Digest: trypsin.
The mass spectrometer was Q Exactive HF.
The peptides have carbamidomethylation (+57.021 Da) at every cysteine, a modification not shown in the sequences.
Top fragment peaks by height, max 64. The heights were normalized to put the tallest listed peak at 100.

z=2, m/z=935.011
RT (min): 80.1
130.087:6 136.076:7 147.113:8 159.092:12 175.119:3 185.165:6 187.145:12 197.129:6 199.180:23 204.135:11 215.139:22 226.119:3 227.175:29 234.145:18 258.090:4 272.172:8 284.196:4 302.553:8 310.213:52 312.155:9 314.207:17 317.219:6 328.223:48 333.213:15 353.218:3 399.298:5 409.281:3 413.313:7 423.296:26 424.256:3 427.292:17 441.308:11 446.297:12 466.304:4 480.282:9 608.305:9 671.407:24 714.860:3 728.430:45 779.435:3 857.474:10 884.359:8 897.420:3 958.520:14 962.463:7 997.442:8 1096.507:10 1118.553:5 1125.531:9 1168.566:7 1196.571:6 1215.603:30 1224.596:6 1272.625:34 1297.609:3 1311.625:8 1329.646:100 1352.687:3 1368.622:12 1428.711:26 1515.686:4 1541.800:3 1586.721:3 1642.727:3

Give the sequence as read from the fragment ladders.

Charge 2+ and m/z 935.011 put the neutral mass of the precursor at 1868.007 Da.

The y-ion series, read from the C-terminus, with a start of 19.018 (water plus a proton):
y1 147.113: +128.095 = K
y2 234.145: +87.032 = S
y3 333.213: +99.068 = V
y4 446.297: +113.084 = L/I
y? 671.407: +225.110 = possibly P + Q (order not shown)
y? 728.430: +57.023 = G
y? 857.474: +129.044 = E
y? 958.520: +101.046 = T
y? 1118.553: +160.033 = C(+57.02)
y? 1215.603: +97.050 = P
y? 1272.625: +57.022 = G
y? 1329.646: +57.021 = G
y? 1428.711: +99.065 = V
y? 1541.800: +113.089 = L/I
The gap from the last y ion to the whole peptide (MH+) is 327.21, which corresponds to an unresolved gap

The b ladder begins at 1.007 (a proton) and is read from the N-terminus:
b2 227.175: +226.168 = perhaps L/I + L/I
b3 328.223: +101.048 = T
b4 441.308: +113.085 = L/I
b? 1352.687: +911.379 = an unresolved gap

Given the precursor mass, the b ion at 1352.687 and the y ion at 671.407 break bonds that are 154.07 apart: possibly G + P (order not shown)
Given the precursor mass, the b ion at 1352.687 and the y ion at 446.297 break bonds that are 71.04 apart: A

The steps fix (226.168 Da)TLVGGPCTEG(154.07 Da)ALVSK, where a mass stands for residues that they leave open. Any L could be I.

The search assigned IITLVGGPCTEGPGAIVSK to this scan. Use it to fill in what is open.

II accounts for the 226.168 gap (calc. 226.168).
PG accounts for the 154.07 gap (calc. 154.074).
Its calculated mass is 1868.008 Da, and the precursor gives 1868.007.

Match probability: 0.99
Assigned peaks: 130.087 = y(1)-17, 147.113 = y(1), 187.145 = int. IT-28, 197.129 = int. IT-18, 199.180 = a(2), 215.139 = int. IT, 226.119 = int. PGA, 227.175 = b(2), 234.145 = y(2), 258.090 = int. PC, 284.196 = int. AIV, 310.213 = b(3)-18, 314.207 = int. TLV, 328.223 = b(3), 333.213 = y(3), 413.313 = a(4), 423.296 = b(4)-18, 427.292 = int. ITLV, 441.308 = b(4), 446.297 = y(4), 608.305 = y(12)^2, 671.407 = y(7), 714.860 = y(15)^2, 728.430 = y(8), 857.474 = y(9), 958.520 = y(10), 1118.553 = y(11), 1215.603 = y(12), 1272.625 = y(13), 1311.625 = y(14)-18, 1329.646 = y(14), 1352.687 = b(14), 1428.711 = y(15), 1541.800 = y(16)